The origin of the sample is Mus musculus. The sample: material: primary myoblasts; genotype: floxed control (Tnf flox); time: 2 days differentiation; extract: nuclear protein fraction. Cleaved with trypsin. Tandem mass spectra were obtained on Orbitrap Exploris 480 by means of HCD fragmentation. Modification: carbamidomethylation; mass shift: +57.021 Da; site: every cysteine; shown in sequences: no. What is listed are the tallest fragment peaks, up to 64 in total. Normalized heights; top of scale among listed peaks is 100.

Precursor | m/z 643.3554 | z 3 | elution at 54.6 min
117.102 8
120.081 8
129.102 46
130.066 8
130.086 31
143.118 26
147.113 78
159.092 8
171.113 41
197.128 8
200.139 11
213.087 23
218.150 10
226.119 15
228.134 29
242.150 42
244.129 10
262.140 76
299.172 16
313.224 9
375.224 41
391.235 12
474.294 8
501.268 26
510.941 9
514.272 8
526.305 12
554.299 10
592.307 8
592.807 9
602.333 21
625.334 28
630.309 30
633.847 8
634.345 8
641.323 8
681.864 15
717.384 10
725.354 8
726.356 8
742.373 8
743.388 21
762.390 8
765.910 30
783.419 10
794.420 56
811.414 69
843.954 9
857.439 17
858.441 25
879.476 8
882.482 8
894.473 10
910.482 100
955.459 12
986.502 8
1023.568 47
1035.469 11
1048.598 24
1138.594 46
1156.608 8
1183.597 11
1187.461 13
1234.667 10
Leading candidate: VAAVGPAGAGEPVHLPQMVK [near certain]
Mods: none; Intensity explained: 34%; Bonds covered: 10 of 19; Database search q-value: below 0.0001; Source protein: Obscurin (Obscn, A2AAJ9); Residues: 5542-5561; Protein's organism: Mus musculus; Order taken from the database: V1-A2, G8-A9, G10-E11, P12-L15, P16-V19
Peak identities: y1-H2O 129.102; y1-NH3 130.086; a2 143.118; y1 147.113; b2 171.113; int GPA 226.119; b3 242.150; y5 602.333; y13++ 681.864; y14++ 717.384; y15++ 765.910; y16++ 794.420; y17++ 843.954; y18++ 879.476; y9 1048.598; y11 1234.667
Probable second peptide in the scan: VQANLDTPDINIEGPEAK (3+, m/z 642.00): y2 218.150; b2 228.134; b3 299.172; y5 501.268; y6 630.309; b6 641.323; b7 742.373; y8 857.439